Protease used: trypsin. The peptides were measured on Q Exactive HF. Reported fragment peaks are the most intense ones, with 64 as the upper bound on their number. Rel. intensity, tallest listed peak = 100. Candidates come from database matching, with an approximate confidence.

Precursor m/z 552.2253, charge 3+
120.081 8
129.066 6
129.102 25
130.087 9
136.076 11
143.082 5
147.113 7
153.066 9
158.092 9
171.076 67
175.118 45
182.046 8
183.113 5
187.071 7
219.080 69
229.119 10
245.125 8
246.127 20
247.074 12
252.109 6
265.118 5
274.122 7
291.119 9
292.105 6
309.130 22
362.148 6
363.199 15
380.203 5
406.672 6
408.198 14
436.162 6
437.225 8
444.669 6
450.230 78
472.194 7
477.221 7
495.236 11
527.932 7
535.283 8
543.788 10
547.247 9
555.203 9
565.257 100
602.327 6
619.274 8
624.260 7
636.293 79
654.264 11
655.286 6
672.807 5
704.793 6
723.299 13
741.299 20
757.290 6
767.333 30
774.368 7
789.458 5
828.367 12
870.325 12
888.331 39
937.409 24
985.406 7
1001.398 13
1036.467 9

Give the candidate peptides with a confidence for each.
DMGNHVSM(ox)MADSTSR (0.99)

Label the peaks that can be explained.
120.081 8 ?
129.066 6 ?
129.102 25 ?
130.087 9 ?
136.076 11 ?
143.082 5 ?
147.113 7 ?
153.066 9 ?
158.092 9 y1-NH3
171.076 67 ?
175.118 45 y1
182.046 8 ?
183.113 5 ?
187.071 7 AD internal
219.080 69 a2
229.119 10 ?
245.125 8 y2-NH3
246.127 20 ?
247.074 12 b2
252.109 6 NH internal
265.118 5 ?
274.122 7 y5-H2O++
291.119 9 ?
292.105 6 ?
309.130 22 GNH internal
362.148 6 b7-H2O++
363.199 15 y3
380.203 5 ?
406.672 6 ?
408.198 14 GNHV internal
436.162 6 b8-NH3++
437.225 8 ?
444.669 6 b8++
450.230 78 y4
472.194 7 ?
477.221 7 ?
495.236 11 ?
527.932 7 ?
535.283 8 ?
543.788 10 ?
547.247 9 y5-H2O
555.203 9 b5
565.257 100 y5
602.327 6 ?
619.274 8 y11++
624.260 7 ?
636.293 79 y6
654.264 11 b6
655.286 6 ?
672.807 5 ?
704.793 6 y13++
723.299 13 ?
741.299 20 b7
757.290 6 ?
767.333 30 y7
774.368 7 ?
789.458 5 ?
828.367 12 ?
870.325 12 b8-H2O
888.331 39 b8
937.409 24 ?
985.406 7 ?
1001.398 13 y9
1036.467 9 y10-CH4SO